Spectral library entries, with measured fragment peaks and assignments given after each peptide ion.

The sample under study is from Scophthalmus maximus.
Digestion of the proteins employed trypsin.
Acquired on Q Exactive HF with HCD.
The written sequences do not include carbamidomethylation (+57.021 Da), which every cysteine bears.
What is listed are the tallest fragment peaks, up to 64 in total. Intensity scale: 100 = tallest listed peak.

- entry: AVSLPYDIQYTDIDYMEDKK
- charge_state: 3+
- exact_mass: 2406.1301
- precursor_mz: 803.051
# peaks
110.071: 15
120.081: 7
129.102: 13 "y1-H2O"
136.076: 18 "Imm-Y"
143.118: 94 "a2"
147.113: 8 "y1"
159.091: 10
171.113: 58 "b2"
173.128: 22 "int. SL-CO"
201.123: 13 "int. SL"
225.098: 9
233.129: 16 "int. PY-CO"
240.134: 57 "b3-H2O"
258.145: 49 "b3"
261.123: 10 "int. PY"
275.208: 17 "y2"
325.223: 10
343.235: 8
353.218: 18 "b4-H2O"
376.151: 48 "int. PYD"
390.236: 7 "y3"
434.220: 8
461.239: 13 "int. SLPY"
489.234: 23 "int. LPYD"
519.279: 6 "y4"
533.286: 9
604.324: 12
617.295: 21 "int. PYDIQ"
650.319: 8 "y5"
675.359: 7
679.645: 15
780.358: 10 "int. PYDIQY"
790.387: 8
793.916: 29
813.382: 21 "y6"
888.912: 9 "y14^2+"
889.397: 11
905.415: 10
928.405: 16 "y7"
970.433: 8 "y15^2+"
987.494: 7
996.431: 10
1009.963: 9 "y16-H2O^2+"
1010.455: 13 "y16-NH3^2+"
1018.506: 6
1018.964: 100 "y16^2+"
1041.489: 12 "y8"
1075.510: 6 "y17^2+"
1109.532: 6
1119.030: 11 "y18^2+"
1156.517: 15 "y9"
1199.572: 7
1224.545: 6
1257.566: 32 "y10"
1380.744: 11
1420.633: 36 "y11"
1422.613: 10
1467.782: 9
1531.662: 12 "y12-NH3"
1548.690: 18 "y12"
1661.781: 7 "y13"
1662.762: 7
1776.808: 6 "y14"
1777.789: 6
//
Conf.: 0.99

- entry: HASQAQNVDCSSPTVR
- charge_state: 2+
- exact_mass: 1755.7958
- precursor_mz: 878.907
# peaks
110.062: 2
110.071: 44 "Imm-H"
136.087: 2
138.066: 2
164.082: 2
172.083: 3
172.193: 2
175.119: 14 "y1"
181.108: 24 "a2"
209.103: 100 "b2"
216.099: 2 "int. SQ"
248.113: 5
278.125: 5 "b3-H2O"
287.135: 2 "int. ASQ"
296.135: 11 "b3"
358.170: 2 "int. ASQA"
396.200: 3 "a4"
406.183: 7 "b4-H2O"
424.194: 14 "b4"
455.261: 4 "y4-NH3"
467.233: 3 "a5"
472.288: 16 "y4"
477.217: 2 "b5-H2O"
495.232: 17 "b5"
512.257: 2
559.320: 8 "y5"
623.288: 11 "b6"
646.348: 7 "y6"
737.333: 9 "b7"
806.380: 34 "y7"
808.396: 3
810.374: 3 "y15^2+"
819.381: 2 "b8-NH3"
833.909: 2
836.401: 13 "b8"
856.902: 3
860.903: 3
861.389: 10
869.902: 58 "precursor-H2O^2+"
870.397: 77 "precursor-NH3^2+"
871.377: 6
921.408: 33 "y8"
934.406: 4 "b9-NH3"
951.427: 18 "b9"
1020.474: 14 "y9"
1111.467: 2 "b10"
1134.522: 27 "y10"
1136.508: 2
1198.497: 2 "b11"
1244.570: 2 "y11-H2O"
1245.567: 7
1262.578: 23 "y11"
1267.519: 3 "b12-H2O"
1285.518: 7 "b12"
1333.617: 29 "y12"
1444.653: 5 "y13-NH3"
1461.670: 15 "y13"
1530.705: 6 "y14-H2O"
1532.685: 3
1548.706: 78 "y14"
1550.686: 8
1582.708: 5
1619.745: 17 "y15"
1630.703: 3
//
Conf.: 0.99